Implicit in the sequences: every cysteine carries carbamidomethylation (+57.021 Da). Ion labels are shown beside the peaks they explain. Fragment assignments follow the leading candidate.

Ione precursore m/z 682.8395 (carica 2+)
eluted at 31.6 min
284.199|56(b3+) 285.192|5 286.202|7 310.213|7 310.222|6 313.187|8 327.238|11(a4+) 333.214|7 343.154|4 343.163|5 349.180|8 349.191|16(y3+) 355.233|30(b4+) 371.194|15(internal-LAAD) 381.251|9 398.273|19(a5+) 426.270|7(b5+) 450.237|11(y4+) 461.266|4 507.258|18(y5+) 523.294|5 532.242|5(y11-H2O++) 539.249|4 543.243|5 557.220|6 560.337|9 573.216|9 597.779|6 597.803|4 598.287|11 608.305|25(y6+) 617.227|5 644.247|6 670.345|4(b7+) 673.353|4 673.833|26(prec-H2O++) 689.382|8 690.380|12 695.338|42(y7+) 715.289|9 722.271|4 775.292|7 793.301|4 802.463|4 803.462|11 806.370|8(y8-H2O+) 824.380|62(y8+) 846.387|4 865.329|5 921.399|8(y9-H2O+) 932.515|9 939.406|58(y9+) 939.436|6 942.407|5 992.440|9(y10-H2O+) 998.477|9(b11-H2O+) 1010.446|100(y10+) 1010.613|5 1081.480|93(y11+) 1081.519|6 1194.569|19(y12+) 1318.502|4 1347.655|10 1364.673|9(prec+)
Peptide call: GILAADESTGTMAK (prob. 0.99)
Modifications: none
Matched intensity: 72%
Stretches of unproven order: G1-I2, M12-K14
Probably mixed in: SVSSAEIEVQSVK, 2+, precursor 681.86. Ions: y3+ 333.214, y5+ 560.337, y6+ 689.382, y7+ 802.463

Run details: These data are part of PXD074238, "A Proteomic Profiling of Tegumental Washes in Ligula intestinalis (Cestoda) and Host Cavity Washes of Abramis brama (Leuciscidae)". Conditions of this sample: extract: PBS wash with protease inhibitors. Protein cleavage by trypsin. The data come from timsTOF Pro.